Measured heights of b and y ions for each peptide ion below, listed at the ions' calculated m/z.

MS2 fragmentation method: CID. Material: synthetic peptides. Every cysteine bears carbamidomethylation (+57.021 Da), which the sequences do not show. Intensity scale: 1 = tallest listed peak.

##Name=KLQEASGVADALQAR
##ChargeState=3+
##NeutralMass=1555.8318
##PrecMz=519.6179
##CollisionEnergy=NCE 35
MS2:
peak_mz:175.119 height:0.080 ion:y1
peak_mz:242.186 height:0.020 ion:b2
peak_mz:244.153 height:0.020 ion:y4^2
peak_mz:246.156 height:0.350 ion:y2
peak_mz:279.672 height:0.030 ion:y5^2
peak_mz:337.185 height:0.110 ion:y6^2
peak_mz:357.693 height:0.010 ion:b7^2
peak_mz:370.245 height:0.070 ion:b3
peak_mz:372.704 height:0.340 ion:y7^2
peak_mz:374.215 height:1.000 ion:y3
peak_mz:407.227 height:0.520 ion:b8^2
peak_mz:422.238 height:0.040 ion:y8^2
peak_mz:442.745 height:0.710 ion:b9^2
peak_mz:450.749 height:0.040 ion:y9^2
peak_mz:487.299 height:0.970 ion:y4
peak_mz:494.265 height:0.050 ion:y10^2
peak_mz:499.287 height:0.100 ion:b4
peak_mz:500.259 height:0.480 ion:b10^2
peak_mz:529.783 height:0.020 ion:y11^2
peak_mz:535.777 height:0.890 ion:b11^2
peak_mz:558.336 height:0.280 ion:y5
peak_mz:570.325 height:0.120 ion:b5
peak_mz:592.320 height:1.000 ion:b12^2
peak_mz:594.304 height:0.030 ion:y12^2
peak_mz:656.349 height:0.420 ion:b13^2
peak_mz:657.357 height:0.280 ion:b6
peak_mz:658.334 height:0.020 ion:y13^2
peak_mz:673.363 height:0.730 ion:y6
peak_mz:691.867 height:0.310 ion:b14^2
peak_mz:714.378 height:0.120 ion:b7
peak_mz:714.876 height:0.040 ion:y14^2
peak_mz:744.400 height:0.380 ion:y7
peak_mz:813.446 height:0.400 ion:b8
peak_mz:884.484 height:0.090 ion:b9
peak_mz:999.511 height:0.030 ion:b10
peak_mz:1070.548 height:0.070 ion:b11
peak_mz:1183.632 height:0.010 ion:b12

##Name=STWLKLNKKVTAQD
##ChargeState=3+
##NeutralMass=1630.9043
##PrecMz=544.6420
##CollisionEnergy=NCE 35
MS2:
peak_mz:189.087 height:0.110 ion:b2
peak_mz:262.103 height:0.040 ion:y2
peak_mz:331.179 height:0.020 ion:y6^2
peak_mz:333.140 height:0.020 ion:y3
peak_mz:375.166 height:0.030 ion:b3
peak_mz:434.188 height:0.020 ion:y4
peak_mz:452.248 height:0.030 ion:y8^2
peak_mz:486.287 height:0.020 ion:b8^2
peak_mz:488.250 height:0.150 ion:b4
peak_mz:508.790 height:0.030 ion:y9^2
peak_mz:533.257 height:0.510 ion:y5
peak_mz:572.838 height:0.100 ion:y10^2
peak_mz:599.869 height:0.120 ion:b10^2
peak_mz:629.380 height:0.160 ion:y11^2
peak_mz:650.393 height:0.090 ion:b11^2
peak_mz:661.352 height:0.040 ion:y6
peak_mz:685.911 height:0.320 ion:b12^2
peak_mz:722.420 height:0.780 ion:y12^2
peak_mz:729.429 height:0.020 ion:b6
peak_mz:749.941 height:1.000 ion:b13^2
peak_mz:772.943 height:0.020 ion:y13^2
peak_mz:843.472 height:0.010 ion:b7
peak_mz:903.489 height:0.020 ion:y8

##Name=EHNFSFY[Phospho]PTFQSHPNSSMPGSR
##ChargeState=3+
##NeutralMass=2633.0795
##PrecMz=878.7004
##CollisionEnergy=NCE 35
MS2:
peak_mz:267.109 height:0.050 ion:b2
peak_mz:274.136 height:0.020 ion:y5^2
peak_mz:381.152 height:0.100 ion:b3
peak_mz:381.664 height:0.010 ion:b6^2
peak_mz:416.225 height:0.230 ion:y4
peak_mz:466.716 height:0.060 ion:y9^2
peak_mz:528.220 height:0.110 ion:b4
peak_mz:535.246 height:0.050 ion:y10^2
peak_mz:547.266 height:0.040 ion:y5
peak_mz:578.762 height:0.290 ion:y11^2
peak_mz:602.229 height:0.020 ion:b9^2
peak_mz:615.252 height:0.050 ion:b5
peak_mz:634.298 height:0.110 ion:y6
peak_mz:642.791 height:0.080 ion:y12^2
peak_mz:675.763 height:0.010 ion:b10^2
peak_mz:716.325 height:0.110 ion:y13^2
peak_mz:721.330 height:0.070 ion:y7
peak_mz:739.792 height:0.050 ion:b11^2
peak_mz:762.321 height:0.060 ion:b6
peak_mz:766.849 height:0.040 ion:y14^2
peak_mz:783.308 height:0.040 ion:b12^2
peak_mz:815.376 height:0.870 ion:y15^2
peak_mz:835.373 height:0.150 ion:y8
peak_mz:851.838 height:0.160 ion:b13^2
peak_mz:932.425 height:0.520 ion:y9
peak_mz:936.890 height:0.780 ion:y16^2
peak_mz:957.386 height:0.020 ion:b15^2
peak_mz:1000.902 height:0.030 ion:b16^2
peak_mz:1005.350 height:0.120 ion:b7
peak_mz:1010.425 height:0.480 ion:y17^2
peak_mz:1053.941 height:1.000 ion:y18^2
peak_mz:1069.484 height:0.080 ion:y10
peak_mz:1102.403 height:0.010 ion:b8
peak_mz:1109.938 height:0.070 ion:b18^2
peak_mz:1127.475 height:0.790 ion:y19^2
peak_mz:1156.516 height:0.110 ion:y11
peak_mz:1158.464 height:0.060 ion:b19^2
peak_mz:1184.496 height:0.730 ion:y20^2
peak_mz:1186.975 height:0.070 ion:b20^2
peak_mz:1203.451 height:0.040 ion:b9
peak_mz:1253.026 height:0.020 ion:y21^2
peak_mz:1284.575 height:0.020 ion:y12
peak_mz:1431.643 height:0.010 ion:y13
peak_mz:1629.744 height:0.020 ion:y15